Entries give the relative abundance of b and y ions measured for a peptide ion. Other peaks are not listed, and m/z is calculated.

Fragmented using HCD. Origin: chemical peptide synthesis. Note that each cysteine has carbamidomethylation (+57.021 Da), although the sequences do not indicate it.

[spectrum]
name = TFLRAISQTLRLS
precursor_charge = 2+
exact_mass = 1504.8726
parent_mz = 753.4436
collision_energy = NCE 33
# Mass, Int., assignment
1131.65, 81, b10
1018.57, 170, b9
988.58, 344, y9
917.54, 245, y8
917.52, 245, b8
804.46, 334, y7
717.43, 88, y6
702.43, 116, b6
700.92, 282, b12++
644.38, 999, b11++
589.37, 66, y5
589.35, 66, b5
518.31, 153, b4
375.24, 102, y3
362.21, 104, b3
249.12, 285, b2

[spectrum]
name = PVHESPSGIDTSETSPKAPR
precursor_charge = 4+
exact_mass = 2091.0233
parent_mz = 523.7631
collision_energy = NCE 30
# Mass, Int., assignment
972.51, 38, y9
904.45, 22, b9
885.48, 26, y8
875.42, 42, b17++
791.37, 398, b8
771.89, 28, y15++
756.44, 84, y7
734.35, 48, b7
723.37, 112, y14++
679.85, 183, y13++
655.39, 70, y6
651.34, 80, y12++
594.80, 999, y11++
568.36, 98, y5
560.77, 14, b11++
550.26, 164, b5
537.28, 349, y10++
514.93, 93, y15+++
510.24, 44, b10++
486.76, 257, y9++
463.23, 49, b4
452.73, 35, b9++
443.24, 58, y8++
396.87, 17, y11+++
396.19, 83, b8++
378.72, 48, y7++
367.68, 47, b7++
343.21, 45, y3
334.19, 30, b3
328.20, 14, y6++
324.16, 69, b6++
284.68, 21, y5++
275.63, 55, b5++
272.17, 37, y2
197.13, 16, b2
175.12, 12, y1

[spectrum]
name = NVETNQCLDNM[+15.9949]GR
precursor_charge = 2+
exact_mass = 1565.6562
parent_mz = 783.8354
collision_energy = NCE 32
# Mass, Int., assignment
1353.55, 533, y11
1335.53, 105, b11
1224.51, 594, y10
1123.46, 439, y9
1009.42, 366, y8
881.36, 779, y7
846.34, 32, b7
721.33, 526, y6
686.31, 63, b6
608.25, 683, y5
562.23, 30, y9++
558.25, 37, b5
493.22, 548, y4
444.21, 116, b4
379.18, 133, y3
343.16, 515, b3
232.14, 250, y2
214.12, 999, b2
175.12, 74, y1

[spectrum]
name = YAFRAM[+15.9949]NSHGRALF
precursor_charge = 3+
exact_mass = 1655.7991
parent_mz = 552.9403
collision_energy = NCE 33
# Mass, Int., assignment
957.42, 129, b8
901.46, 49, y8
870.39, 133, b7
787.42, 137, y7
756.35, 100, b6
747.38, 843, y13++
746.37, 164, b13++
711.86, 662, y12++
700.39, 619, y6
689.83, 63, b12++
654.31, 70, b11++
638.32, 110, y11++
609.31, 35, b5
563.33, 999, y5
560.27, 28, y10++
547.75, 44, b9++
538.28, 74, b4
524.75, 39, y9++
506.31, 25, y4
479.22, 26, b8++
451.24, 68, y8++
435.70, 22, b7++
394.21, 173, y7++
378.68, 25, b6++
350.70, 316, y6++
279.17, 47, y2
235.11, 315, b2
166.09, 483, y1

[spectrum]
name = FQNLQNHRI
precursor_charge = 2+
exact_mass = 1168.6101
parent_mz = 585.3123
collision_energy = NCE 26
# Mass, Int., assignment
894.49, 999, y7
780.45, 385, y6
667.36, 536, y5
539.30, 215, y4
519.77, 547, b8++
503.26, 368, b4
447.75, 439, y7++
390.18, 210, b3
288.20, 174, y2
276.13, 658, b2

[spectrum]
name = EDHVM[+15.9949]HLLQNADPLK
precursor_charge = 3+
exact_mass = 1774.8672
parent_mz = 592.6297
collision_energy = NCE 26
# Mass, Int., assignment
1011.58, 26, y9
991.47, 48, b8
898.50, 222, y8
878.38, 47, b7
815.39, 25, b14++
785.42, 246, y7
766.41, 25, y13++
765.30, 142, b6
758.85, 56, b13++
710.32, 636, b12++
697.88, 70, y12++
657.36, 194, y6
652.81, 58, b11++
648.34, 87, y11++
628.24, 28, b5
617.29, 87, b10++
574.82, 33, y10++
560.27, 156, b9++
543.31, 54, y5
506.30, 31, y9++
496.24, 191, b8++
481.20, 30, b4
472.28, 38, y4
449.75, 40, y8++
439.69, 312, b7++
393.21, 24, y7++
383.15, 135, b6++
382.14, 65, b3
357.25, 999, y3
260.20, 50, y2
245.08, 29, b2
147.11, 231, y1

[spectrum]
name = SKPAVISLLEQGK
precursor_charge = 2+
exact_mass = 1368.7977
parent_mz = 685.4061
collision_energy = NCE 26
# Mass, Int., assignment
1166.68, 6, b11
1154.68, 555, y11
1057.63, 61, y10
1038.62, 11, b10
986.59, 93, y9
909.58, 11, b9
887.52, 192, y8
796.49, 11, b8
774.44, 195, y7
687.40, 58, y6
683.41, 11, b7
641.89, 38, y12++
596.38, 45, b6
577.84, 999, y11++
574.32, 68, y5
493.80, 4, y9++
483.29, 58, b5
461.24, 61, y4
455.29, 10, b9++
384.22, 19, b4
344.21, 3, y6++
332.19, 56, y3
313.19, 16, b3
216.13, 561, b2
204.13, 51, y2
147.11, 29, y1

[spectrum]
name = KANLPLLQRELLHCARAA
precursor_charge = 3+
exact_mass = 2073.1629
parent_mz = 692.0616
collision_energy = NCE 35
# Mass, Int., assignment
1040.53, 27, y9
973.54, 385, y17++
938.02, 340, y16++
911.49, 41, y8
881.00, 129, y15++
824.46, 999, y14++
798.40, 39, y7
775.93, 57, y13++
719.39, 47, y12++
685.32, 63, y6
662.85, 24, y11++
598.82, 14, y10++
548.26, 51, y5
427.27, 60, b4
388.23, 27, y4
343.16, 26, y6++
317.19, 9, y3
314.18, 35, b3
200.14, 94, b2

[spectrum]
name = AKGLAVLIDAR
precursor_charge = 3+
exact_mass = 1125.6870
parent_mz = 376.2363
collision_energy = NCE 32
# Mass, Int., assignment
757.46, 4, y7
686.42, 7, y6
653.43, 29, b7
587.35, 184, y5
540.35, 145, b6
528.33, 8, y10++
474.27, 305, y4
441.28, 113, b5
441.28, 113, b9++
370.24, 96, b4
361.18, 424, y3
294.18, 14, y5++
257.16, 13, b3
246.16, 999, y2
237.64, 19, y4++
200.14, 46, b2
181.10, 4, y3++
175.12, 187, y1

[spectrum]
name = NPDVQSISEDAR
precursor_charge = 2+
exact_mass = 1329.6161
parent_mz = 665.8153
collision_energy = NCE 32
# Mass, Int., assignment
1216.58, 39, y11
1119.53, 303, y10
1004.50, 521, y9
905.43, 999, y8
777.37, 987, y7
690.34, 315, y6
641.29, 29, b6
608.79, 226, y11++
577.26, 602, y5
554.26, 36, b5
490.23, 76, y4
453.22, 26, y8++
426.20, 266, b4
361.18, 92, y3
327.13, 267, b3
246.16, 774, y2
212.10, 546, b2
175.12, 144, y1

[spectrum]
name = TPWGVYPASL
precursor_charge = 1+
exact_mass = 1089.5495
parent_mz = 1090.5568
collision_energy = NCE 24
# Mass, Int., assignment
989.51, 32, y9
959.46, 141, b9
892.46, 119, y8
872.43, 128, b8
801.39, 33, b7
706.38, 53, y7
704.34, 999, b6
649.36, 15, y6
550.29, 278, y5
541.28, 232, b5
442.21, 35, b4
387.22, 169, y4
385.19, 16, b3
199.11, 5, b2

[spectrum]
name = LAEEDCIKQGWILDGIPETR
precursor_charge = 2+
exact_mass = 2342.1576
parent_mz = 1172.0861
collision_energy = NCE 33
# Mass, Int., assignment
1512.82, 104, y13
1384.72, 159, y12
1256.66, 278, y11
1199.64, 102, y10
1087.51, 94, b9
1013.56, 229, y9
900.48, 293, y8
831.36, 106, b7
787.39, 213, y7
718.27, 137, b6
672.37, 945, y6
615.35, 27, y5
558.24, 98, b5
502.26, 999, y4
443.21, 33, b4
314.17, 89, b3
276.17, 354, y2
185.13, 98, b2
175.12, 223, y1